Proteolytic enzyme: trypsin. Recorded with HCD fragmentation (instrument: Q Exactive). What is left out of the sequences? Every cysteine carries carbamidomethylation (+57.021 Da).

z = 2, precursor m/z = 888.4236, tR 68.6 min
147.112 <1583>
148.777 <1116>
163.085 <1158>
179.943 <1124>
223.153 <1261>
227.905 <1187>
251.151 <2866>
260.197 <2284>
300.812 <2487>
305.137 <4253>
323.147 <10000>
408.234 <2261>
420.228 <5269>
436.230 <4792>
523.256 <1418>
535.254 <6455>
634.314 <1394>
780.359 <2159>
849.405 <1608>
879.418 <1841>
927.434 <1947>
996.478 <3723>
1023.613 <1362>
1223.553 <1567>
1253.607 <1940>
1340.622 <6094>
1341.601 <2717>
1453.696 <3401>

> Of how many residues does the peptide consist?
A total of 15 residues.

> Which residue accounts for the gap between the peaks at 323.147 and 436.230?
Subtraction gives 113.083, which matches the residue mass of leucine or isoleucine (L/I) (113.084).

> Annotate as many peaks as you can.
147.112 = y(1), 260.197 = y(2), 420.228 = y(3), 535.254 = y(4), 634.314 = y(5), 849.405 = y(7), 996.478 = y(8), 1253.607 = y(10), 1340.622 = y(11), 1453.696 = y(12), 323.147 = b(3), 436.230 = b(4), 523.256 = b(5), 780.359 = b(7), 927.434 = b(8), 305.137 = b(3)-H2O, 408.234 = a(4), 879.418 = prec-H2O²⁺, 223.153 = internal HL-CO, 251.151 = internal HL

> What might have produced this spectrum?
GQHLSEQFSQVN(deam)CLK
Conf.: 99%
Also possible: nothing close